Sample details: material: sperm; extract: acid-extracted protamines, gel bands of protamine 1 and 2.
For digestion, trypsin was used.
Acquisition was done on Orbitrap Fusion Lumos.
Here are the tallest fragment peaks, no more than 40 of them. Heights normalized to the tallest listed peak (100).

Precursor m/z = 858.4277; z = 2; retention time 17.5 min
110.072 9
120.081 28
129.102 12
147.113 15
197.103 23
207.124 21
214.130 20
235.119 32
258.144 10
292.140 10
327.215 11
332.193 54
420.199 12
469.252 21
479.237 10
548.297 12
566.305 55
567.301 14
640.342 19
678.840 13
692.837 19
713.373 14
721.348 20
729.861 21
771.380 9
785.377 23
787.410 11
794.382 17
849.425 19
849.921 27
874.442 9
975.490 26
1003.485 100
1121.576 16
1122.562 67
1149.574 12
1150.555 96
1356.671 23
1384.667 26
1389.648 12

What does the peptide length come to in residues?
Residues: 15.

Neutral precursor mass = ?
Multiplying (m/z − 1.00728) by 2 gives a neutral mass of 1714.841 Da.

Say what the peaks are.
147.113 = y1 +K, 332.193 = y3 +GQ, 469.252 = y4 +H, 566.305 = y5 +P, 713.373 = y6 +F, 1389.648 = y12, 214.130 = b2 +GR, 327.215 = b3 +L, 640.342 = b6 +PSE, 787.410 = b7 +F, 874.442 = b8 +S, 1003.485 = b9 +Q[+0.9840], 1150.555 = b10 +F, 1384.667 = b12 +PH, 692.837 = b12²⁺, 721.348 = b13²⁺ +G, 785.377 = b14²⁺ +Q, 129.102 = y1-H2O, 258.144 = y2-NH3, 197.103 = b2-NH3, 975.490 = a9, 1122.562 = a10, 1356.671 = a12, 849.425 = p-H2O²⁺, 849.921 = p-NH3²⁺, 207.124 = PH-CO internal, 235.119 = PH internal, 292.140 = PHG internal, 420.199 = PHGQ internal, 110.072 = imm(H), 120.081 = imm(F)

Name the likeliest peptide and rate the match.
GRLPSEFSQ[+0.9840]FPHGQK (99%)

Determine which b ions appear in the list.
b2, b3, b6, b7, b8, b9, b10, b12, b13 and b14.

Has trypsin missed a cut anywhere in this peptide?
Yes; the enzyme missed 1, after R2.